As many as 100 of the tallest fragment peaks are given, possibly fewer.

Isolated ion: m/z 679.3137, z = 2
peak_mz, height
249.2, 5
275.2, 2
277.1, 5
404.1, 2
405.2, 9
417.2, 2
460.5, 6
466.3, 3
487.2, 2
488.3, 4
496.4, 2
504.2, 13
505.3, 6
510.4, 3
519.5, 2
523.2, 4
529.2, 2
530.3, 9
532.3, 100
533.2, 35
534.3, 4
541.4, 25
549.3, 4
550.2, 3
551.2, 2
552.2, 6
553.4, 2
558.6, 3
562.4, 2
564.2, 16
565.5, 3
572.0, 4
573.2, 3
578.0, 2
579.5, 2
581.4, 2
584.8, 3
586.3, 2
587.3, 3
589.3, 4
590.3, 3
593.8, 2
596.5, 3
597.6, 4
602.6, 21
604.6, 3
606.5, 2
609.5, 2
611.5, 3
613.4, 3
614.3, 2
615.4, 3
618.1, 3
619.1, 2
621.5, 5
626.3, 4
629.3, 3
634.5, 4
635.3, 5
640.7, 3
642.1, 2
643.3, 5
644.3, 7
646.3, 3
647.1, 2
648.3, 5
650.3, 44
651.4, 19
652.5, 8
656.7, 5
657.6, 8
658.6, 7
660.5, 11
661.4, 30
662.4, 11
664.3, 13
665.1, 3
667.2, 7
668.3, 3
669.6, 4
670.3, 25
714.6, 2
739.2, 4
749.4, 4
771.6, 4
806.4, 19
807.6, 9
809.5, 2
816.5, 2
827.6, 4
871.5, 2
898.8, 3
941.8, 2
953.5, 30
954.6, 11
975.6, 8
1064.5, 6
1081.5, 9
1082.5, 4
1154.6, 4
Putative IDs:
1. YIQFGC(cam)EGQAGK [99%]
Modified residues: carbamidomethylation on C6
Elemental formula: C59H88N16O19S
Theoretical neutral mass: 1356.6132 Da
Explained intensity: 36%
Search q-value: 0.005
Annotation:
| m/z | ion |
|---|---|
| 249.2 | a2 |
| 275.2 | y3 |
| 277.1 | b2 |
| 405.2 | b3 |
| 532.3 | y10-H2O++ |
| 541.4 | y10++ |
| 552.2 | b4 |
| 553.4 | b4 M+1 |
| 581.4 | a5 |
| 589.3 | y6 |
| 670.3 | p-H2O++ |
| 749.4 | y7 |
| 806.4 | y8 |
| 953.5 | y9 |
| 954.6 | y9 M+1 |
| 1081.5 | y10 |
| 1082.5 | y10 M+1 |
| 1154.6 | b10 |

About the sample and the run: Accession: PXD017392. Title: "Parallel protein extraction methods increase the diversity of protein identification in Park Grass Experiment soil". Soil proteins extracted by heat/thaw/phenol/chloroform or surfactant methods, trypsin digestion, label-free LC-MS/MS on an LTQ Orbitrap. The sample: organism: uncultivated soil bacteria; material: soil (bacterial protein); setting: grassland soil, untreated control area, 5-10 cm depth. enzyme=trypsin. MS used: LTQ Orbitrap. Fragment tolerance: 0.5 m/z.